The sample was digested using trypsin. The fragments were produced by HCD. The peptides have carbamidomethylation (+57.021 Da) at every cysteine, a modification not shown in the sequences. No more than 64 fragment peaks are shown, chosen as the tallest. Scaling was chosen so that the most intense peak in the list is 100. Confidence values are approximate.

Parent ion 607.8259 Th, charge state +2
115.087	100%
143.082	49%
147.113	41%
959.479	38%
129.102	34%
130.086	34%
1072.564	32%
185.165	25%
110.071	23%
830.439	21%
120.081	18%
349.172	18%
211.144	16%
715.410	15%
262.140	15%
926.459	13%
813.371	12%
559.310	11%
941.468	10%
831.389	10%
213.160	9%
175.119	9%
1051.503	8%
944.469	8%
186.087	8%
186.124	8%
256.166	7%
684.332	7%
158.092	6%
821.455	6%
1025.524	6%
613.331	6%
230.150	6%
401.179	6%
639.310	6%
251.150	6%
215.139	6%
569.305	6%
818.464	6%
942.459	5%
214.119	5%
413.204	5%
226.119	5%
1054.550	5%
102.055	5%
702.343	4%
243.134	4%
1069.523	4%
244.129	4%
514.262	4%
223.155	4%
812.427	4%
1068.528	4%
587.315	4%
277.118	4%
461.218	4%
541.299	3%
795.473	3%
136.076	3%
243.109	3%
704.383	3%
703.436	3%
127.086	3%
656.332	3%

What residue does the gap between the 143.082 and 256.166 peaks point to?
The spacing comes out at 113.084. That corresponds to leucine or isoleucine (L/I), residue mass 113.084.

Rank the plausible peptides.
{"[+43.0058]-VLEDRPLSDK": "99%"}

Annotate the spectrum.
immonium E 102.06, a1 115.09, y1-H2O 129.10, y1-NH3 130.09, b1 143.08, y1 147.11, int PL 211.14, int LE-CO 215.14, int LE 243.13, y2-H2O 244.13, b2 256.17, y2 262.14, y3 349.17, int EDR 401.18, int PLSD 413.20, int LEDR 514.26, y5-H2O 541.30, y5 559.31, b5-NH3 639.31, b5 656.33, y6 715.41, y7-H2O 812.43, y7 830.44, y8-H2O 941.47, y8-NH3 942.46, y8 959.48, b9-NH3 1051.50, y9-H2O 1054.55, b9 1068.53, b9 iso1 1069.52, y9 1072.56

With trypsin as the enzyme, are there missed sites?
No site was missed.

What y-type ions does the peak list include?
y1, y2, y3, y5, y6, y7, y8 and y9.

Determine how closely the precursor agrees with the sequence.
Theoretical m/z 607.8224; mass error +5.7 ppm.

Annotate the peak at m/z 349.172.
Peak at m/z 349.172, assigned y3: the last 3 residues (SDK), charge 1+.